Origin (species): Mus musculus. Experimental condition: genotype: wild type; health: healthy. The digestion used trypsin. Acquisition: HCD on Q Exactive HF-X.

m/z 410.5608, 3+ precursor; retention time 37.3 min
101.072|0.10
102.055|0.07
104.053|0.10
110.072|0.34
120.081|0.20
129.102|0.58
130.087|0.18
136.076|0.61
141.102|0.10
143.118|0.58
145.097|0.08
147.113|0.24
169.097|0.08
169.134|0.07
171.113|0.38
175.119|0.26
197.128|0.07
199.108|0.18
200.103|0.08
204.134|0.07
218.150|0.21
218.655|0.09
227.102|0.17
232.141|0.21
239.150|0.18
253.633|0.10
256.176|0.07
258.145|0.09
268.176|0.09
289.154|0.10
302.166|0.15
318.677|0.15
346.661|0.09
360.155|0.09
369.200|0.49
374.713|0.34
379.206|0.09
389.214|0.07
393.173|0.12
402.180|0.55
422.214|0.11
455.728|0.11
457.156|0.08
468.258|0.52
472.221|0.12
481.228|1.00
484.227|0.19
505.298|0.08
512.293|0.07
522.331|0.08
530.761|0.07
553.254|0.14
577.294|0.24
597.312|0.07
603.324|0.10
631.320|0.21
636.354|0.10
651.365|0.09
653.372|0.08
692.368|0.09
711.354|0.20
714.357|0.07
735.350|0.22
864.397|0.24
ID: KRPVGDPFDAK
Match confidence: 90%
Alternatives: -
Modifications: none
Precursor mass error: +3.4 ppm
Share of listed intensity explained: 19%
Backbone bonds with an ion: 4 of 10
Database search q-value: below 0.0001
From protein: Retinaldehyde dehydrogenase 3 (Aldh1a3, Q9JHW9)
Protein positions: 340-350
Protein's organism: Mus musculus
Fragment ions: imm F (120.081), y1-H2O (129.102), y1-NH3 (130.087), y1 (147.113), y2 (218.150), b2-NH3 (268.176), y5++ (289.154), b6-NH3++ (318.677), y6++ (346.661), y5 (577.294), b6-NH3 (636.354), b6 (653.372)
Probably co-isolated: VRPDYTAQNLDHGR/4 at m/z 411.21, with y1 (175.119), y2 (232.141), b2 (256.176), y3 (369.200), b4 (468.258), y4 (484.227), y5 (597.312), b5 (631.320), y6 (711.354)